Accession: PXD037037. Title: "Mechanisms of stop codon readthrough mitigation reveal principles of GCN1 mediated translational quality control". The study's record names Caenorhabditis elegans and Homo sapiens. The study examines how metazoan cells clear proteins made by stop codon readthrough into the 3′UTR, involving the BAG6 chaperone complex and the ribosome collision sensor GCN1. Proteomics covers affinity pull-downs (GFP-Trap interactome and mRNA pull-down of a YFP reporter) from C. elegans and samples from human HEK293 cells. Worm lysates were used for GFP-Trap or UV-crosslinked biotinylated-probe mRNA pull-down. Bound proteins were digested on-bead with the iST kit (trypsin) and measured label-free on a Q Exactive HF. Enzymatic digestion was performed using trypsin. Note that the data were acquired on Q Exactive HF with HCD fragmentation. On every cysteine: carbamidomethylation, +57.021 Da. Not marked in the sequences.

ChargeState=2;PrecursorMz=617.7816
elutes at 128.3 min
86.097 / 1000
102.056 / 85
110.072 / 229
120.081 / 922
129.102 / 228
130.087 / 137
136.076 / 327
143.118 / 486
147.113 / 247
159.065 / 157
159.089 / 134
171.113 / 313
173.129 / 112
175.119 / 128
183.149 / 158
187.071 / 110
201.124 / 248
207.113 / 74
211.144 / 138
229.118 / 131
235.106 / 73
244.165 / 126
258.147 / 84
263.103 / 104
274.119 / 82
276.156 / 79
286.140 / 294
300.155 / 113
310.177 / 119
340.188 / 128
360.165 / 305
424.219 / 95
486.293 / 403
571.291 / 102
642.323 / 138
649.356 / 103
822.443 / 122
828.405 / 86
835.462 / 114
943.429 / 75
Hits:
#1 GSFDWAFNYK | 0.99
Mods: none; Chemical formula: C60H75N13O16; Calculated mass: 1233.5455 Da; Matched intensity: 33%; Bonds covered: 7 of 9; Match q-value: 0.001; From protein: Putative polypeptide N-acetylgalactosaminyltransferase 10 (gly-10, O45947); Organism: Caenorhabditis elegans; Observed mass: 1233.549 Da
Peak identities: imm(F) = 120.081 | imm(Y) = 136.076 | y1 = 147.113 | y1-H2O = 129.102 | y5 = 642.323 | y1-NH3 = 130.087 | imm(W) = 159.089 | y2 = 310.177 | y4 = 571.291 | y3 = 424.219 | y6 = 828.405 | b3-H2O = 274.119 | y7 = 943.429